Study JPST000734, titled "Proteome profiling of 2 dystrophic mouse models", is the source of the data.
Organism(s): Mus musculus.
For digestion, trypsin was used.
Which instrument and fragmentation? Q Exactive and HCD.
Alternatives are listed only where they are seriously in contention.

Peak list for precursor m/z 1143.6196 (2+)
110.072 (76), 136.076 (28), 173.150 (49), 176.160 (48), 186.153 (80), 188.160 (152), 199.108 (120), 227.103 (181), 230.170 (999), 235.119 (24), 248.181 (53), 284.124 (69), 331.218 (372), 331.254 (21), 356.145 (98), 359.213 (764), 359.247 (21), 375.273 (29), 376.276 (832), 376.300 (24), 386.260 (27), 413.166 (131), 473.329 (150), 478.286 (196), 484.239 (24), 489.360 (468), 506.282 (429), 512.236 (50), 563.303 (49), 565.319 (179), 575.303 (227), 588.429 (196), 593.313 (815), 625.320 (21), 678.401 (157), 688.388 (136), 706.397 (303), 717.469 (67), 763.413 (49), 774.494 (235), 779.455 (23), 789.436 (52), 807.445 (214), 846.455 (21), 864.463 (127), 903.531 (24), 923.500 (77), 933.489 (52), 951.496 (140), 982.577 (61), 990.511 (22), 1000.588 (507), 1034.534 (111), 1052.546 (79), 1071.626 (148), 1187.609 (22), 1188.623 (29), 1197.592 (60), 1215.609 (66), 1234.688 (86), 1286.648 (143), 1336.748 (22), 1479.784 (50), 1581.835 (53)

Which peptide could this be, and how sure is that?
[TMT6plex]-EFSITGSTYAPEGEVLK[TMT6plex]
ID confidence: firm, 99%

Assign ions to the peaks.
376.276 = y1 | 489.360 = y2 | 588.429 = y3 | 717.469 = y4 | 774.494 = y5 | 903.531 = y6 | 1000.588 = y7 | 1071.626 = y8 | 1234.688 = y9 | 1479.784 = y12 | 359.213 = b1 | 506.282 = b2 | 593.313 = b3 | 706.397 = b4 | 807.445 = b5 | 864.463 = b6 | 951.496 = b7 | 1052.546 = b8 | 1215.609 = b9 | 1286.648 = b10 | 359.247 = y1-NH3 | 982.577 = y7-H2O | 575.303 = b3-H2O | 688.388 = b4-H2O | 789.436 = b5-H2O | 846.455 = b6-H2O | 933.489 = b7-H2O | 1034.534 = b8-H2O | 1197.592 = b9-H2O | 331.218 = a1 | 478.286 = a2 | 565.319 = a3 | 678.401 = a4 | 779.455 = a5 | 923.500 = a7 | 1187.609 = a9 | 199.108 = int. PE-CO | 227.103 = int. PE | 284.124 = int. PEG | 413.166 = int. PEGE | 512.236 = int. PEGEV | 625.320 = int. PEGEVL | 136.076 = immonium Y | 230.170 = cleaved tag

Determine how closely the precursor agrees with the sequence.
theoretical_mz=1143.6171; error=+2.2 ppm.